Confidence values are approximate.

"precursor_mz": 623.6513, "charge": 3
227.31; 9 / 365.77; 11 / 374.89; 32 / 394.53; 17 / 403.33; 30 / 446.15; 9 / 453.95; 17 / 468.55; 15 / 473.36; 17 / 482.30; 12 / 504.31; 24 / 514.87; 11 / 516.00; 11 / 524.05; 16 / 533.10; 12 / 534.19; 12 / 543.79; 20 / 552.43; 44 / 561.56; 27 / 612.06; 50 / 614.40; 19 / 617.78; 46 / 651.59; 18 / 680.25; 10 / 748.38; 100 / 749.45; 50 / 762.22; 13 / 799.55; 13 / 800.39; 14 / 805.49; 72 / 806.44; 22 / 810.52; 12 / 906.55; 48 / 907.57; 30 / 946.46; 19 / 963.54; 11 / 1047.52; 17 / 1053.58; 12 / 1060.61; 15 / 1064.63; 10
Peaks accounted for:
403.33,y3 +LDR
504.31,y4 +T
748.38,y6 +PF
374.89,y6++
805.49,y7 +G
906.55,y8 +T
453.95,y8++
1053.58,y9 +F
963.54,b7
482.30,b7++
1064.63,b8 +T
533.10,b8++
561.56,b9++ +G
1047.52,b8-NH3
524.05,b8-H2O++
552.43,b9-H2O++
473.36,a4 or b7-H2O++
617.78,precursor-H2O+++
749.45,y6 isotope
806.44,y7 isotope
907.57,y8 isotope
Hits:
* QFKPEWFTGPFTLDR (prob. 0.99)
Calculated monoisotopic mass: 1867.9257 Da; Cleavages seen: 6 of 14; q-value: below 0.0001; Neutral mass: 1867.932 Da

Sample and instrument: Sample organism: Cutibacterium granulosum DSM 20700. Proteolysis: trypsin. Acquisition: CID on Orbitrap Fusion Lumos. MS2 resolution: low (0.5 m/z tolerance).